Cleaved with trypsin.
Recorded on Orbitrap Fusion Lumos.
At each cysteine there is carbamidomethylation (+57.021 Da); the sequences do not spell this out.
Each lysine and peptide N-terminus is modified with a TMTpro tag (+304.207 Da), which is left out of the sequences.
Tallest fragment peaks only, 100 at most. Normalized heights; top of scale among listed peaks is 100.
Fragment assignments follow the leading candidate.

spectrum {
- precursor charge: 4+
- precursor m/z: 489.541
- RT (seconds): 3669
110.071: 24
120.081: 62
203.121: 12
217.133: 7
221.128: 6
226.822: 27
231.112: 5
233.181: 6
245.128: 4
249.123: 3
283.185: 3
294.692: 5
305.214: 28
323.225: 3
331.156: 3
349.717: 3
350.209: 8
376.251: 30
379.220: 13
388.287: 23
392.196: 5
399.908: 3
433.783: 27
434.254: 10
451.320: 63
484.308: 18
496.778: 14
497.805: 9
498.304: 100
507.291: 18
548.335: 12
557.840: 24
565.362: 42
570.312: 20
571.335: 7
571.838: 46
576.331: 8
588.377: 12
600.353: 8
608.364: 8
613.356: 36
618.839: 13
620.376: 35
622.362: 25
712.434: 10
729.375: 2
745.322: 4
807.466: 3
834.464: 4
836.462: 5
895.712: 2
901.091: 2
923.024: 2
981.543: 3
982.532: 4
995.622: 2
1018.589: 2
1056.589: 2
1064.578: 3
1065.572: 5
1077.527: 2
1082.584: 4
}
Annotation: 451.32 is y1 +K, 565.36 is y2 +N, 283.19 is y2++, 712.43 is y3 +F, 434.25 is b1 +E, 433.78 is b2++ +K, 498.30 is b3++ +E, 571.84 is b4++ +F, 622.36 is b5++ +T, 548.34 is y2-NH3, 613.36 is b5-H2O++, 221.13 is internal FT-CO, 231.11 is internal FT-H2O, 249.12 is internal FT, 120.08 is imm. F, 305.21 is cleaved tag
Likeliest peptide: EKEFTFNK
ID confidence: 0.99
Next best: n/a
Modifications: only the fixed ones
Calculated mass: 1954.1345 Da
Intensity explained: 53%
Cleavages seen: 7 of 7
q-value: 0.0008
Measured neutral mass: 1954.135 Da
Stretches of unproven order: none